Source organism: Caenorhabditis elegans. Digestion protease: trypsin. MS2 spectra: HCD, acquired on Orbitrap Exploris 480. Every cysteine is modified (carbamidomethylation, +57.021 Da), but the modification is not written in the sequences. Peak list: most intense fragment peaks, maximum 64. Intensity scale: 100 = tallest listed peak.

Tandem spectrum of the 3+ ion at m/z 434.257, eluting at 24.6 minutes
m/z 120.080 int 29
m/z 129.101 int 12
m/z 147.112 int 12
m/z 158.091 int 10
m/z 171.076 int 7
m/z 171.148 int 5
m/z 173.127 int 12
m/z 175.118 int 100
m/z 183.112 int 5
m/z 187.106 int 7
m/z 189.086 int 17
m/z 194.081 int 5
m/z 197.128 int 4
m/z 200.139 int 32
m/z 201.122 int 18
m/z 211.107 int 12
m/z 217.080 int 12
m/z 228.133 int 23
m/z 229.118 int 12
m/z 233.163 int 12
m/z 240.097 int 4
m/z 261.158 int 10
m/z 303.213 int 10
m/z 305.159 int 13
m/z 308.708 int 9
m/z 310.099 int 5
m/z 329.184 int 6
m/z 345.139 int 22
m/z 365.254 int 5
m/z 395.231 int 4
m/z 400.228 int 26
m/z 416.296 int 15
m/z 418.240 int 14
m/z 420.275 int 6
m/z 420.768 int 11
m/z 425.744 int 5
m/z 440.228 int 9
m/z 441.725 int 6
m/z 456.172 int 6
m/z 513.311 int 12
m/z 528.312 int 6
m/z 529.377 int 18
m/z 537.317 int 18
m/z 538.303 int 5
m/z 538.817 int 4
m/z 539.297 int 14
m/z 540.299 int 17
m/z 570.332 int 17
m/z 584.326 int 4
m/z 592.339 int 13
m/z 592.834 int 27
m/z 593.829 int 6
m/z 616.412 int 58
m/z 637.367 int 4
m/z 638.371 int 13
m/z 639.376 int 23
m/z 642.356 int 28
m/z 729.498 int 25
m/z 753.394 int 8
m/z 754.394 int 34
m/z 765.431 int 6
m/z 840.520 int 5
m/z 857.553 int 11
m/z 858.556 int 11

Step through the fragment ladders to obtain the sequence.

The neutral mass is 1299.749 Da for the 3+ precursor at m/z 434.257.

Starting from water plus a proton (19.018), the y series reads from the C-terminus:
y1 175.118: +156.100 = R
y2 303.213: +128.095 = K
y3 416.296: +113.083 = L/I
y4 529.377: +113.081 = L/I
y5 616.412: +87.035 = S
y6 729.498: +113.086 = L/I
y7 857.553: +128.055 = Q
Delta (MH+ - last y): 443.20 = an unassigned stretch

Combined: [gap 443.20]QLSLLKR. These steps give only the mass of each gap. Read L as L or I.

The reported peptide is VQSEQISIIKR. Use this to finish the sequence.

VQSE accounts for the 443.20 gap (calc. 443.202).
Whole peptide: calculated 1299.751 Da, measured 1299.749.

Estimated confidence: 99%
Annotated peaks:
158.091	y1-NH3
173.127	int IS-CO
175.118	y1
183.112	int IS-H2O
189.086	int SE-CO
200.139	a2
201.122	int IS
211.107	b2-NH3
217.080	int SE
228.133	b2
303.213	y2
308.708	y5++
329.184	int QIS
345.139	int QSE
365.254	y6++
416.296	y3
420.275	y7-H2O++
420.768	y7-NH3++
528.312	y9-H2O++
529.377	y4
537.317	y9++
592.339	y10-H2O++
592.834	y10-NH3++
616.412	y5
729.498	y6
840.520	y7-NH3
857.553	y7
858.556	y7 M+1